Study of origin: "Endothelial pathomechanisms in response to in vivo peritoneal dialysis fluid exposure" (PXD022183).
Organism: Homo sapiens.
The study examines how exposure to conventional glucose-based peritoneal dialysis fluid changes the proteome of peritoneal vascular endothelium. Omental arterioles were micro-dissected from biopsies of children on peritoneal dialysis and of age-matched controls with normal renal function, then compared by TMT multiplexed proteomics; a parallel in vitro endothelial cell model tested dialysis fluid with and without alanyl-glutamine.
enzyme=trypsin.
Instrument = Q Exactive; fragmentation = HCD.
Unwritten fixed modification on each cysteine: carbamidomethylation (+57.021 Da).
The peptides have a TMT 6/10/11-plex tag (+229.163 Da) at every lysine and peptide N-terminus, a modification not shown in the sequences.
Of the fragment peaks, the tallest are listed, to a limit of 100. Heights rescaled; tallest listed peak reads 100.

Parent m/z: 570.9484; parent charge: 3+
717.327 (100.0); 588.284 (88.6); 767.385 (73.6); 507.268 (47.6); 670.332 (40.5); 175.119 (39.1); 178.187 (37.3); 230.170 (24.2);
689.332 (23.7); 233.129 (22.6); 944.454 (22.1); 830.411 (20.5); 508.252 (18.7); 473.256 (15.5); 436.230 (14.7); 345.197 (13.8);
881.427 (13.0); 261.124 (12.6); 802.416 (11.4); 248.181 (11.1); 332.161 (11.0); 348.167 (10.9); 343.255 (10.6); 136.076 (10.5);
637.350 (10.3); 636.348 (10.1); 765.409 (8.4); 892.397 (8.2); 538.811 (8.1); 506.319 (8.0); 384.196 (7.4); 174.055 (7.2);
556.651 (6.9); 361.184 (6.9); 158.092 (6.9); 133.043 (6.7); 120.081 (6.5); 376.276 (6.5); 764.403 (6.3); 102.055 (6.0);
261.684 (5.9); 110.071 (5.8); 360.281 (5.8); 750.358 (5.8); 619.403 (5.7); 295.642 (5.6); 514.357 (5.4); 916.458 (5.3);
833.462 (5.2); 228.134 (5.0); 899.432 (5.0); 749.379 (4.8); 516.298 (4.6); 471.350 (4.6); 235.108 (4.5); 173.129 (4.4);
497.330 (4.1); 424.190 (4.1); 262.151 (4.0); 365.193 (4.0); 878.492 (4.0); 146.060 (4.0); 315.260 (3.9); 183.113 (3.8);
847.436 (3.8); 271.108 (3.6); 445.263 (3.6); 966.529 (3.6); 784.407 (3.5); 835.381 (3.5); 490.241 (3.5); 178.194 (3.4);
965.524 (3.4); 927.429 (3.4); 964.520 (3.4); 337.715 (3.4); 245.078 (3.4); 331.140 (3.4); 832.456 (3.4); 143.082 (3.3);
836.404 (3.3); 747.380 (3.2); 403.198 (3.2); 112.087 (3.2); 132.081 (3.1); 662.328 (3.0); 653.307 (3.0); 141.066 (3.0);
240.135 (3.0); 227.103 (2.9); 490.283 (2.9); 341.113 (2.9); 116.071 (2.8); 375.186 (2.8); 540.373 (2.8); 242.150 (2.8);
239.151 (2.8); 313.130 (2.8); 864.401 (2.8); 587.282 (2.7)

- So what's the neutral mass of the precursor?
  Taking the proton mass 1.00728 off the m/z and then multiplying by 3 gives 1709.823 Da.

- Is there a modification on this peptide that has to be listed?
  Yes, specifically oxidation to kynurenine on W11.

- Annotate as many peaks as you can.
  102.055 is imm(E), 112.087 is imm(R-NH3), 136.076 is imm(Y), 143.082 is internal AA, 158.092 is y1-NH3, 175.119 is y1, 228.134 is internal LN, 230.170 is whole tag, 233.129 is internal PY-CO, 235.108 is internal YA, 245.078 is internal DE, 261.124 is internal PY, 332.161 is internal PYA, 345.197 is b1, 348.167 is y2-NH3, 365.193 is y2, 384.196 is y6(2+), 403.198 is internal PYAA, 436.230 is y3, 445.263 is a2, 473.256 is b2, 490.241 is y4-NH3, 507.268 is y4, 588.284 is b3, 653.307 is y5-NH3, 670.332 is y5, 689.332 is a4, 717.327 is b4, 750.358 is y6-NH3, 767.385 is y6, 802.416 is a5, 830.411 is b5, 864.401 is y7-NH3, 881.427 is y7, 916.458 is a6, 927.429 is b6-NH3, 944.454 is b6

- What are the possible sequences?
  1) DQDELNPYAAW[+3.9949]R (prob. 90%)

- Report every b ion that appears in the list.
  b1, b2, b3, b4, b5 and b6.

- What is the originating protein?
  Mitochondrial import inner membrane translocase subunit TIM44 (TIMM44, O43615), residues 428 to 439.

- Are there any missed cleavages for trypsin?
  None present.